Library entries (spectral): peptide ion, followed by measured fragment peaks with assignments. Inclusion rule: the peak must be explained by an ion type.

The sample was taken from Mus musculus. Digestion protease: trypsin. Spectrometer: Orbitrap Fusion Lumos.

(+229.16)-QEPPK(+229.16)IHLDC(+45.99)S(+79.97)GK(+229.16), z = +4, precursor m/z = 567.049
110.071	637	H immonium
230.170	873	intact tag
376.275	381	y1+
430.263	178	b7+++
433.296	208	y2+
487.271	367	b2+
502.318	175	y3-H3PO4+
506.300	547	b9+++
519.820	765	b5++
542.554	136	parent-H3PO4++++
576.362	999	b6++
644.891	387	b7++
651.314	260	y4-H3PO4+
766.341	306	y5-H3PO4+
879.425	138	y6-H3PO4+
ID confidence: very high

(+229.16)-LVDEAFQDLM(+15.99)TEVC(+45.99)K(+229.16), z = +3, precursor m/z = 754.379
101.071	54	Q immonium
120.081	547	F immonium
230.170	459	intact tag
231.079	71	int. M(+15.99)T-H2O
244.092	202	int. QD
249.090	72	int. M(+15.99)T
276.134	79	int. FQ
315.259	64	a1+
343.254	110	b1+
376.275	430	y1+
391.161	146	int. FQD
442.322	105	b2+
525.272	776	y2+
557.349	254	b3+
624.341	515	y3+
658.397	54	a4+
686.392	408	b4+
729.434	83	a5+
739.419	68	b5-H2O+
757.429	999	b5+
854.430	398	y5+
876.502	77	a6+
904.497	447	b6+
937.467	159	y6-CH4SO+
1001.466	73	y6+
1032.554	146	b7+
1147.581	586	b8+
1260.665	110	b9+
ID confidence: very high

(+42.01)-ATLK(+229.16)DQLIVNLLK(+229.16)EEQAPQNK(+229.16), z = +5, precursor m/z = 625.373
214.118	104	int. VN
215.102	191	b2+
226.118	132	int. PQ
230.170	818	intact tag
244.092	178	int. DQ
310.176	148	b3-H2O+
327.202	131	int. IVN
328.187	111	b3+
334.220	182	b4-H2O++
343.225	185	b4++
349.705	142	y4-NH3++
358.218	755	y4++
376.275	320	y1+
391.734	120	b5-H2O++
455.762	102	b6-H2O++
471.348	179	int. LK(+229.16)
473.291	235	y2-NH3+
490.318	798	y2+
521.310	228	b7++
601.350	409	y3-NH3+
618.377	342	y3+
685.443	191	b4+
714.433	161	int. LK(+229.16)DQ
715.429	999	y4+
744.408	119	int. K(+229.16)EEQ
765.437	125	y9++
786.466	160	y5+
800.470	178	b5+
821.979	122	y10++
928.528	475	b6+
935.542	115	y12++
1041.613	306	b7+
ID confidence: very high

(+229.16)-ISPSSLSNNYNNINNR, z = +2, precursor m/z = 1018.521
175.119	111	y1+
230.170	999	intact tag
315.259	447	a1+
343.254	492	b1+
386.178	77	y3-NH3+
402.291	100	a2+
403.204	90	y3+
430.286	381	b2+
516.288	63	y4+
614.370	73	b4+
701.404	132	b5+
744.374	92	y6+
814.487	121	b6+
901.518	72	b7+
907.437	74	y7+
1009.513	151	parent-H2O++
1010.008	283	parent-NH3++
1015.561	69	b8+
1021.481	63	y8+
1129.605	141	b9+
1135.523	84	y9+
1222.555	196	y10+
1335.638	101	y11+
1422.670	98	y12+
1509.705	76	y13+
1589.730	65	y14-NH3+
1606.755	443	y14+
1676.759	62	y15-NH3+
1693.786	467	y15+
ID confidence: very high

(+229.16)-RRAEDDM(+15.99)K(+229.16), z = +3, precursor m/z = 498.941
230.170	64	intact tag
371.729	26	b4++
376.275	36	y1+
420.729	45	b5-NH3++
429.242	130	b5++
459.312	70	y2-CH4SO+
477.608	999	parent-CH4SO+++
478.242	46	b6-NH3++
486.756	139	b6++
492.937	30	parent-H2O+++
493.266	110	parent-NH3+++
523.310	21	y2+
574.339	57	y3-CH4SO+
ID confidence: very high

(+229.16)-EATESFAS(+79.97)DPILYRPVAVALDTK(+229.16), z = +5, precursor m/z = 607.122
120.080	679	F immonium
229.118	87	int. LD
230.170	157	intact tag
287.673	80	y3-H2O++
344.215	82	y4-H2O++
359.212	144	b1+
376.275	643	y1+
430.249	162	b2+
477.323	793	y2+
513.286	197	b3-H2O+
531.297	300	b3+
574.339	360	y3-H2O+
592.349	999	y3+
632.345	97	a4+
660.339	577	b4+
687.423	88	y4-H2O+
705.433	156	y4+
729.361	456	b5-H2O+
747.371	623	b5+
776.470	112	y5+
778.971	92	y12-H2O++
866.445	82	a6+
876.428	97	b6-H2O+
893.043	88	y14++
894.438	191	b6+
1030.036	173	b17-H3PO4++
1149.523	259	b9-H3PO4+
ID confidence: very high